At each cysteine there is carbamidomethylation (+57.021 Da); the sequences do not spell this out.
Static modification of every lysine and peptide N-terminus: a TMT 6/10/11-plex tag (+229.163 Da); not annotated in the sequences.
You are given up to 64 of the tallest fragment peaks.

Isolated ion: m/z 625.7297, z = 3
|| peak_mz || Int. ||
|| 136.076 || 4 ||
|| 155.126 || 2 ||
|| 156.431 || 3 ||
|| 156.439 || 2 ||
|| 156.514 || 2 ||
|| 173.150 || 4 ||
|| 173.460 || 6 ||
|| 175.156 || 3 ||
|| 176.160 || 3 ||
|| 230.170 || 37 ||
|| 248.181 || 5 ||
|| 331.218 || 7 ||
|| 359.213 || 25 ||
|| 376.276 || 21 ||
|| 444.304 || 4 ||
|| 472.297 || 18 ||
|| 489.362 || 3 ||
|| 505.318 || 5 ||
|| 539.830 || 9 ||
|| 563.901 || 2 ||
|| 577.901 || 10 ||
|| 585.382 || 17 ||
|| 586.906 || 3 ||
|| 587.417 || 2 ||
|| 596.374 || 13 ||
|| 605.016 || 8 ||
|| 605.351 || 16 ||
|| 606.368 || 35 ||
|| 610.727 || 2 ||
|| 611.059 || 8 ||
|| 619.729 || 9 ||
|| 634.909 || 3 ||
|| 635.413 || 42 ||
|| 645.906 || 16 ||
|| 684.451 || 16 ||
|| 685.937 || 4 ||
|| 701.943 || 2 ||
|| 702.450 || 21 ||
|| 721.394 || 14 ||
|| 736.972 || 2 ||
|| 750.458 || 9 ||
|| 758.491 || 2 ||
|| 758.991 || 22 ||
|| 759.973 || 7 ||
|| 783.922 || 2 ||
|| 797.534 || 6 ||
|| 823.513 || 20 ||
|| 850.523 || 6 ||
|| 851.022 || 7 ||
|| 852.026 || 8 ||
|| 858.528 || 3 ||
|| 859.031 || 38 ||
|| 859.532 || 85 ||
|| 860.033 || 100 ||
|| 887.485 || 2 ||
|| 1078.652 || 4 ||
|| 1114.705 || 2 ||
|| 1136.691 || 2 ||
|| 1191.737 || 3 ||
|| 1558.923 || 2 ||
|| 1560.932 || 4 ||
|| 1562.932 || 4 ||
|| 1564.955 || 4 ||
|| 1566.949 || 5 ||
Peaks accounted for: 376.276 (y1 +K) | 505.318 (y2 +E) | 606.368 (y3 +T) | 721.394 (y4 +D) | 1078.652 (y5 +K) | 539.830 (y5++) | 1191.737 (y6 +I) | 596.374 (y6++) | 645.906 (y7++ +V) | 702.450 (y8++ +I) | 758.991 (y9++ +I) | 359.213 (b1 +E) | 472.297 (b2 +I) | 585.382 (b3 +I) | 684.451 (b4 +V) | 797.534 (b5 +I) | 577.901 (b6++ +K) | 635.413 (b7++ +D) | 685.937 (b8++ +T) | 750.458 (b9++ +E) | 331.218 (a1) | 444.304 (a2) | 619.729 (precursor-H2O+++) | 230.170 (cleaved tag)
Leading candidate: EIIVIKDTEK
Certainty: 99%
Theoretical neutral mass: 1874.1697 Da
Precursor error: -1.3 ppm
Share of listed intensity explained: 48%
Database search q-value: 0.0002
From protein: A-kinase anchor protein 4 (AKAP4, Q5JQC9)
Residues: 78-87

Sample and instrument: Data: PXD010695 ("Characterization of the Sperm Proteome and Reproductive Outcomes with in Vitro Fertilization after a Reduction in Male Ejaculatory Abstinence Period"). The analysed material came from Homo sapiens. Proteins were proteolysed with trypsin. Instrument used: Orbitrap Fusion. Fragmentation used: HCD.